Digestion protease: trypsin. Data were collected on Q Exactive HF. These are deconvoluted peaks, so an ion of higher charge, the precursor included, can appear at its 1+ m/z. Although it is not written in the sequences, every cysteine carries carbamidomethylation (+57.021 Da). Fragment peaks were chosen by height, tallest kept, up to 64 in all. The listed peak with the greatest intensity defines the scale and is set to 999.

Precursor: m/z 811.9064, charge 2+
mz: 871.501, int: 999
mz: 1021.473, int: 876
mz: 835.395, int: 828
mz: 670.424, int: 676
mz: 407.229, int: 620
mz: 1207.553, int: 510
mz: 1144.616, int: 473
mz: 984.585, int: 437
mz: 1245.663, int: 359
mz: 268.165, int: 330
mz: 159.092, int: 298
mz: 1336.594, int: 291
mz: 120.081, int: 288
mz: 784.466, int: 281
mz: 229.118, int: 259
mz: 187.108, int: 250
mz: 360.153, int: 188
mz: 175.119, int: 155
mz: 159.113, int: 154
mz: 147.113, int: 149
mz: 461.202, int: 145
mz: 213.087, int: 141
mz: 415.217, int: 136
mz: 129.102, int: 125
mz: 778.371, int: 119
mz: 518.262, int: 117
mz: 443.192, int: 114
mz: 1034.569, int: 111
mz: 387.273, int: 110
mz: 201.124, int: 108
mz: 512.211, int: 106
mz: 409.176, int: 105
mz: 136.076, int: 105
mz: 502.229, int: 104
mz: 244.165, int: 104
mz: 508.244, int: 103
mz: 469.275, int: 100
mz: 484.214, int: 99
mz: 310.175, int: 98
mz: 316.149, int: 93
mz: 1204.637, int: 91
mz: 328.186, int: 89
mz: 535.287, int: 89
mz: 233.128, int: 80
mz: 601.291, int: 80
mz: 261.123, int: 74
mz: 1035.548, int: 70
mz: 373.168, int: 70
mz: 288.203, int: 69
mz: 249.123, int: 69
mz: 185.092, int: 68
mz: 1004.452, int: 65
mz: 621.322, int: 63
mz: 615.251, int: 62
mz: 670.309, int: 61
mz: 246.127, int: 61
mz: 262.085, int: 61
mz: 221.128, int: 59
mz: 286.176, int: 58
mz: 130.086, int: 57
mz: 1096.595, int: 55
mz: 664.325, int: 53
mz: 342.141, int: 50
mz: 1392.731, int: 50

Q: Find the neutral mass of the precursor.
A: Result 1621.798 Da; calc: (m/z − 1.00728) × 2.

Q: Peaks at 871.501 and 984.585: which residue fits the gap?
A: Gap of 113.084 observed, consistent with residue mass 113.084 for leucine or isoleucine (L/I).

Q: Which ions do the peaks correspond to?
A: 175.12 (y1+ +R) | 288.20 (y2+ +L) | 387.27 (y3+ +V) | 670.42 (y6+ +PSV) | 784.47 (y7+ +N) | 871.50 (y8+ +S) | 984.59 (y9+ +I) | 1144.62 (y10+ +C) | 1245.66 (y11+ +T) | 1392.73 (y12+ +F) | 213.09 (b2-H2O+) | 360.15 (b3-H2O+) | 461.20 (b4-H2O+) | 268.17 (int. SVV-H2O) | 286.18 (int. SVV) | 120.08 (immonium F)

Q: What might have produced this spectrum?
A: ETFTCISNPSVVLR (confidence 90%)

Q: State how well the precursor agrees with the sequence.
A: The computed m/z is 811.9140; the error is therefore -9.3 ppm.

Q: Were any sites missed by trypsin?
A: It has none.

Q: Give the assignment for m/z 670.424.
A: The ion observed at m/z 670.424 is y6+. It represents the last 6 residues (PSVVLR), charge 1+.

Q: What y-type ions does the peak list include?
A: y1, y2, y3, y6, y7, y8, y9, y10, y11 and y12.